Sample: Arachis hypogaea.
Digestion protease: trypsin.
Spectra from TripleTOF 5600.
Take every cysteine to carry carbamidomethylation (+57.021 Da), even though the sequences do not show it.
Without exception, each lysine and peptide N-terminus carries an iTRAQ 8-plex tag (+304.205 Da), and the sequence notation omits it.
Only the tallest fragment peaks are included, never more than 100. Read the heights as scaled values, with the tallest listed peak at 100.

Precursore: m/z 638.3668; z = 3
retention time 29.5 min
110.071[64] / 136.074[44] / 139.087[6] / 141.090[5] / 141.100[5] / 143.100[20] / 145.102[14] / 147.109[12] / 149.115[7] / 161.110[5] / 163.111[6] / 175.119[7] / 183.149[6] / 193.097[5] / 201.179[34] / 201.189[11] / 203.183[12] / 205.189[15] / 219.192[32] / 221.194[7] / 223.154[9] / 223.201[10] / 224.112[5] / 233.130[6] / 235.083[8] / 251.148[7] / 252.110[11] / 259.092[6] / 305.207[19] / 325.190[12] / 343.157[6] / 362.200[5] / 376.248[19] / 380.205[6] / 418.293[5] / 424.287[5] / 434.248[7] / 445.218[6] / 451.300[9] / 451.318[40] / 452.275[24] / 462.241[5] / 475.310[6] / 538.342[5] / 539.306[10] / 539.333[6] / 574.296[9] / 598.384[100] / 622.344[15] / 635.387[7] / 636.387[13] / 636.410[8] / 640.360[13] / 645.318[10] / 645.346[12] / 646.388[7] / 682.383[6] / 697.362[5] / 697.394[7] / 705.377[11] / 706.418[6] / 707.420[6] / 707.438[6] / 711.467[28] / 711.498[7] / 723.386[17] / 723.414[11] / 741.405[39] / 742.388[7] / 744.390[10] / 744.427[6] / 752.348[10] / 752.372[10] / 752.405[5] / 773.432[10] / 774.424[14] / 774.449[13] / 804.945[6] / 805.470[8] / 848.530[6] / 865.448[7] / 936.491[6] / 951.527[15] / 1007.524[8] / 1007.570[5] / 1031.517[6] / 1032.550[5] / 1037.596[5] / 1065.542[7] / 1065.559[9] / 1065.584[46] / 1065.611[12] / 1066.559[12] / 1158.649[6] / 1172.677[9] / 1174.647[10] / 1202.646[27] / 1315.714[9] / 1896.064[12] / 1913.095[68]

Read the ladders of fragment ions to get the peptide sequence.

The precursor m/z of 638.3668 at charge 3+ translates to a neutral mass of 1912.079 Da.

y ladder (C-terminus first), start = water + proton (19.018):
y1 451.318: +432.300 = K(+304.21)
y2 598.384: +147.066 = F
y3 711.467: +113.083 = L/I
y4 848.530: +137.063 = H
What remains between the final y ion and the whole peptide (MH+)? 1064.56 = a gap, not read here

Reading the b ions from the N-terminus, with a proton (1.007) as the start:
b1 452.275: +451.268 = F with the terminal +304.21
b2 539.306: +87.031 = S
b3 640.360: +101.054 = T
b4 741.405: +101.045 = T
b6 951.527: +210.122 = a gap that fits L/I + P (order open)
b7 1065.584: +114.057 = N
b8 1202.646: +137.062 = H
b9 1315.714: +113.068 = L/I
How far from the last b ion to MH+ minus water? 579.36 = a gap that fits F + K(+304.21) (order open)

Combined: FSTT[gap 210.122]NHLFK. These steps give only the mass of each gap. Each L may be isoleucine.

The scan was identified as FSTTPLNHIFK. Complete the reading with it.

210.122 = PL (calculated 210.137)
Its calculated mass is 1912.103 Da, and the precursor gives 1912.079.

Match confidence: 0.90
Marked peaks:
y(1) +K	451.318
y(2) +F	598.384
y(3) +I	711.467
y(4) +H	848.530
y(6)++ +LN	538.342
b(1) +F	452.275
b(2) +S	539.306
b(3) +T	640.360
b(4) +T	741.405
b(6) +PL	951.527
b(7) +N	1065.584
b(8) +H	1202.646
b(9) +I	1315.714
b(3)-H2O	622.344
b(4)-H2O	723.386
a(1)	424.287
a(8)	1174.647
parent	1913.095
PLNH internal	462.241
imm. H	110.071
Probable second peptide in the scan: TSDSGLAAYVAGQVDR, charge 3, m/z 638.67; its peaks: y(1) 175.119, y(5) 574.296, b(5) 752.372, b(6) 865.448, b(7) 936.491, b(8) 1007.524